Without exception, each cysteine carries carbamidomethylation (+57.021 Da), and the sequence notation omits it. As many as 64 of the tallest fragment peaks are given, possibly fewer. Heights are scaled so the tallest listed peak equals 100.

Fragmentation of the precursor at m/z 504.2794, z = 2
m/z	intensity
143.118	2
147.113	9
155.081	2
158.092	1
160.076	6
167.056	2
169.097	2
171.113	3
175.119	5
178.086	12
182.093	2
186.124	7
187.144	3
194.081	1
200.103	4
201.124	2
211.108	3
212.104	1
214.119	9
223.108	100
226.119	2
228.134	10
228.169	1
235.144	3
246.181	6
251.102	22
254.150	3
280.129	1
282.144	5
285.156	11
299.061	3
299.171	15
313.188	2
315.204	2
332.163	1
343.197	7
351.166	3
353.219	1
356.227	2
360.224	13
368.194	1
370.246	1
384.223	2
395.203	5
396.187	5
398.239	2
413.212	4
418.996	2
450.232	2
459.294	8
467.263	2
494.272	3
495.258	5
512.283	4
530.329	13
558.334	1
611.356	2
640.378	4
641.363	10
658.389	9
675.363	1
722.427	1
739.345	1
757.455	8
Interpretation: SYVQAVNVK
Confidence: 0.99
Formula: C45H74N12O14
Monoisotopic mass: 1006.5447 Da
Matched intensity: 72%
Cleavages seen: 7 of 8
Source protein: 60S ribosomal protein L31 (MMYC01_200235, A0A175WI70)
Position in protein: 98-106
Organism: Madurella mycetomatis
Precursor neutral mass: 1006.544 Da
Cleavage: one end was not made by the enzyme
Residues the ladder does not order: S1-Y2
Interpreted peaks: 147.113 (y1), 246.181 (y2), 360.224 (y3), 459.294 (y4), 530.329 (y5), 658.389 (y6), 757.455 (y7), 251.102 (b2), 228.169 (y2-H2O), 343.197 (y3-NH3), 641.363 (y6-NH3), 332.163 (b3-H2O), 223.108 (a2), 143.118 (internal AV-CO), 171.113 (internal AV), 186.124 (internal VN-CO), 200.103 (internal QA), 214.119 (internal VN), 228.134 (internal VQ), 285.156 (internal AVN), 299.171 (internal VQA), 313.188 (internal VNV), 384.223 (internal AVNV), 398.239 (internal VQAV), 413.212 (internal QAVN)

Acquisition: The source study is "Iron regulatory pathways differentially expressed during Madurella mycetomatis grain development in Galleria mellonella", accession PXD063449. The biological material was derived from Madurella mycetomatis. Recorded for this sample: strain: MM55; material: mycelia; treatment: iron limitation; time: 7 days; medium: iron-deplete yeast nitrogen base with glucose and glutamine, pH 6.5; extract: SDS lysate, FASP tryptic digest. Cleaved with trypsin. The peptide ions were fragmented by HCD; the mass spectrometer was Q Exactive.